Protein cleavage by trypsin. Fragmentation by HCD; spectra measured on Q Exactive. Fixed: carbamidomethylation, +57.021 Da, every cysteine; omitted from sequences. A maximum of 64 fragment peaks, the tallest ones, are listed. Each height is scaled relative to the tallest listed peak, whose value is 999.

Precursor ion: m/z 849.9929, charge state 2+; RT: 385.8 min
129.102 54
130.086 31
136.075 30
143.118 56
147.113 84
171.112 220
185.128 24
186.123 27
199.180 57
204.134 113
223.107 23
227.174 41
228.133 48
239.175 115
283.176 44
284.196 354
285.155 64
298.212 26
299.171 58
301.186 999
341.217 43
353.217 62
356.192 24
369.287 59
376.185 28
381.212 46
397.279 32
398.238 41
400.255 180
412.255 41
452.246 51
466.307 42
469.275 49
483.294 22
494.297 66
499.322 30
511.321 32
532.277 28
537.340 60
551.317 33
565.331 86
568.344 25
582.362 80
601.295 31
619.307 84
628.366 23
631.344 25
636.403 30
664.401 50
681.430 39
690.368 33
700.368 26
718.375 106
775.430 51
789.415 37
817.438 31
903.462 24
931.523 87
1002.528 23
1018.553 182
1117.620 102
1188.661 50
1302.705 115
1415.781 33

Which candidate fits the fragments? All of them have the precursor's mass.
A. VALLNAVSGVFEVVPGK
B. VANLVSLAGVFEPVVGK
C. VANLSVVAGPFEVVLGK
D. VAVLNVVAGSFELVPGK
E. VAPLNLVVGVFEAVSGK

Option: A; peptide: VALLNAVSGVFEVVPGK.

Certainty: firm
Peaks accounted for: 147.113 [y1 +K], 204.134 [y2 +G], 301.186 [y3 +P], 400.255 [y4 +V], 499.322 [y5 +V], 628.366 [y6 +E], 775.430 [y7 +F], 931.523 [y9 +GV], 1018.553 [y10 +S], 1117.620 [y11 +V], 1188.661 [y12 +A], 1302.705 [y13 +N], 1415.781 [y14 +L], 171.112 [b2 +VA], 284.196 [b3 +L], 397.279 [b4 +L], 511.321 [b5 +N], 582.362 [b6 +A], 681.430 [b7 +V], 129.102 [y1-H2O], 130.086 [y1-NH3], 186.123 [y2-H2O], 283.176 [y3-H2O], 494.297 [b5-NH3], 565.331 [b6-NH3], 664.401 [b7-NH3], 143.118 [a2], 369.287 [a4], 185.128 [int. AL], 199.180 [int. LL-CO], 227.174 [int. LL], 228.133 [int. LN], 285.155 [int. NAV], 298.212 [int. ALL], 299.171 [int. LNA], 341.217 [int. LLN], 353.217 [int. VVPG], 376.185 [int. VFE], 398.238 [int. LNAV], 412.255 [int. ALLN]